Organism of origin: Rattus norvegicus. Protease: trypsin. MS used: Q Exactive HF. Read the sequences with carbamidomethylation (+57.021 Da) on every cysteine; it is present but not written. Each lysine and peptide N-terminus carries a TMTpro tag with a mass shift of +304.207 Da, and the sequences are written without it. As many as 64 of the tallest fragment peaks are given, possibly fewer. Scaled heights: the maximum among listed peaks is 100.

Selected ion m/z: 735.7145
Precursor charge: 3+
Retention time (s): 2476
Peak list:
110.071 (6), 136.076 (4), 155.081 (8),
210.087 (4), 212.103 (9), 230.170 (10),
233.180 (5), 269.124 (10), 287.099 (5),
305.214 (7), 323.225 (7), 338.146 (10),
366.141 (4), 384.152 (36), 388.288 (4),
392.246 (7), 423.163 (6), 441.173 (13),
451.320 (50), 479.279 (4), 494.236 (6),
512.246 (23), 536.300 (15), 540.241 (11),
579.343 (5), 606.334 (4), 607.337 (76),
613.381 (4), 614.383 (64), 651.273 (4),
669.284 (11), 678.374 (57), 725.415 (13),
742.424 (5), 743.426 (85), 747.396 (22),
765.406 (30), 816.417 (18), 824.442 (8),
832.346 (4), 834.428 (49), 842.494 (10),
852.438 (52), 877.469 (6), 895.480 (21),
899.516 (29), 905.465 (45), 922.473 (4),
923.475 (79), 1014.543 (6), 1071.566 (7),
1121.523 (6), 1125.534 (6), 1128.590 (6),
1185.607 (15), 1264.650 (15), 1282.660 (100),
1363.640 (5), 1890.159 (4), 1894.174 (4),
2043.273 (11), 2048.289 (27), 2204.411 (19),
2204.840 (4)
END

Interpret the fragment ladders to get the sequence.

The neutral mass of the precursor (m/z 735.7145, 3+) is 2204.122 Da.

Reading from the C-terminal end, the y series starts at water plus a proton (19.018):
y1 451.320: +432.302 = K(+304.21)
y2 614.383: +163.063 = Y
y3 743.426: +129.043 = E
y4 842.494: +99.068 = V
y5 899.516: +57.022 = G
y6 1014.543: +115.027 = D
y7 1071.566: +57.023 = G
y8 1128.590: +57.024 = G
y9 1185.607: +57.017 = G
y10 1282.660: +97.053 = P
From the last y ion to the intact peptide (MH+): 922.47 = unidentified residues

b ladder (N-terminus first), start = proton (1.007):
b1 392.246: +391.239 = S with the terminal +304.21
b2 479.279: +87.033 = S
b3 536.300: +57.021 = G
b4 607.337: +71.037 = A
b5 678.374: +71.037 = A
b6 765.406: +87.032 = S
b7 852.438: +87.032 = S
b8 923.475: +71.037 = A
b(n) 1363.640: +440.165 = unidentified residues

The matched peptide reads SSGAASSAPGGGDGVEYK and has a calculated mass of 2204.121 Da.

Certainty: 0.99
What each peak is:
mz,ion
136.076,immonium Y
155.081,internal-PG
212.103,internal-PGG
269.124,internal-PGGG
287.099,internal-GGGD
305.214,intact tag
384.152,internal-PGGGD
392.246,b1
441.173,internal-PGGGDG
451.320,y1
479.279,b2
536.300,b3
579.343,a4
607.337,b4
614.383,y2
678.374,b5
725.415,y3-H2O
743.426,y3
747.396,b6-H2O
765.406,b6
824.442,a7
834.428,b7-H2O
842.494,y4
852.438,b7
895.480,a8
899.516,y5
905.465,b8-H2O
923.475,b8
1014.543,y6
1071.566,y7
1128.590,y8
1185.607,y9
1264.650,y10-H2O
1282.660,y10
1363.640,b14